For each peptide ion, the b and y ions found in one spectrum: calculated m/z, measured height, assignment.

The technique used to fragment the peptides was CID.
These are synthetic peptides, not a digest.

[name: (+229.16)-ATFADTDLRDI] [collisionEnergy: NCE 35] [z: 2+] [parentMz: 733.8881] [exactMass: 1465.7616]
m/e,Intensity,label
301.2073,50,b1
402.2550,50,b2
403.2299,150,y3
516.3140,999,y4
549.3234,70,b3
610.8273,110,b9 2+
620.3605,210,b4
668.3408,280,b10 2+
735.3875,10,b5
836.4351,20,b6
847.4156,20,y7
918.4527,30,y8
951.4621,949,b7
1064.5461,30,b8
1065.5211,40,y9
1166.5688,50,y10
//

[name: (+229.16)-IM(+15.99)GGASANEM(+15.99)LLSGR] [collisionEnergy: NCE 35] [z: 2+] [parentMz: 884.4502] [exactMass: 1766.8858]
m/e,Intensity,label
343.2543,150,b1
490.2897,50,b2
675.3697,100,b5
692.3760,150,y6
762.4017,50,b6
821.4186,999,y7
833.4388,50,b7
1076.5244,150,b9
1093.5306,100,y10
1278.6107,100,y13
1425.6461,100,y14
//

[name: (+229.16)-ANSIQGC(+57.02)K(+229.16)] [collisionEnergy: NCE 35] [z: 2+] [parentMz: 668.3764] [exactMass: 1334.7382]
m/e,Intensity,label
301.2073,310,b1
376.2757,788,y1
415.2502,422,b2
417.7389,28,y5 2+
502.2823,563,b3
518.2764,14,y7 2+
536.3064,183,y2
593.3278,999,y3
615.3663,746,b4
721.3864,915,y4
743.4249,689,b5
800.4464,169,b6
834.4705,450,y5
921.5025,492,y6
960.4771,352,b7
1035.5454,943,y7
//

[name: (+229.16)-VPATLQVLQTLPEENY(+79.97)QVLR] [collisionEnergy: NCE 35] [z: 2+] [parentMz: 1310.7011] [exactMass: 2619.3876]
m/e,Intensity,label
497.3285,30,b3
515.3300,20,y4
598.3762,50,b4
711.4603,100,b5
758.3597,20,y5
839.5188,140,b6
872.4026,100,y6
938.5872,230,b7
1001.4452,20,y7
1012.0166,210,y16 2+
1051.6713,230,b8
1098.0591,50,y18 2+
1130.4878,70,y8
1146.5854,70,y19 2+
1179.7299,240,b9
1227.5405,999,y9
1280.7776,220,b10
1340.6246,200,y10
1393.8616,170,b11
1441.6722,210,y11
1490.9144,10,b12
1569.7308,10,y12
1619.9570,40,b13
1682.8149,190,y13
1748.9995,20,b14
1781.8833,80,y14
//

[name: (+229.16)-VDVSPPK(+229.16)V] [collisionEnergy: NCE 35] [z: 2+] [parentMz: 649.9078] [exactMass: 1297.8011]
m/e,Intensity,label
329.2386,160,b1
444.2656,999,b2
475.3441,70,y2
543.3340,340,b3
572.3969,210,y3
591.3683,420,b7 2+
630.3660,569,b4
669.4497,889,y4
727.4188,20,b5
756.4817,519,y5
855.5501,519,y6
970.5771,290,y7
//

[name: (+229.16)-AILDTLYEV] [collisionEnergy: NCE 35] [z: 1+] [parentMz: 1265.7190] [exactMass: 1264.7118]
m/e,Intensity,label
414.2914,80,b2
527.3754,90,b3
642.4024,609,b4
743.4501,350,b5
856.5341,679,b6
1019.5975,769,b7
1148.6400,999,b8
//

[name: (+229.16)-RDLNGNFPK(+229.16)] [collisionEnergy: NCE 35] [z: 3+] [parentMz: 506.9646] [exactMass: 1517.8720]
m/e,Intensity,label
237.1679,125,y2 2+
251.1528,125,b2 2+
310.7021,125,y3 2+
364.7163,42,b4 2+
376.2757,250,y1
393.2270,83,b5 2+
450.2485,500,b6 2+
453.2558,42,y6 2+
473.3285,999,y2
509.7978,125,y7 2+
523.7827,416,b7 2+
572.3090,83,b8 2+
620.3969,83,y3
899.4896,42,b6
1018.5883,42,y7
//